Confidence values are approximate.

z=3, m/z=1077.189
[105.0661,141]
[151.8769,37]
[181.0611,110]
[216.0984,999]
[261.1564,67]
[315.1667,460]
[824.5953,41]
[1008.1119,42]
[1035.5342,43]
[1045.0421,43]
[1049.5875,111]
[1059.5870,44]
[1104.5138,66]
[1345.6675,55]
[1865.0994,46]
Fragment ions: 261.1564: y_2; 1104.5138: y_10; 1345.6675: y_12; 216.0984: b_2; 315.1667: b_3
Peptide: SQVFSTAADNQTAVDIHVLQGERPMSADNK - low
Neutral mass: 3228.545 Da

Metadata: The sample was prepared from Bacillus subtilis subsp. subtilis str. 168. Conditions of this sample: strain: 168. Protein digestion was performed with trypsin. Instrument of acquisition: Q Exactive.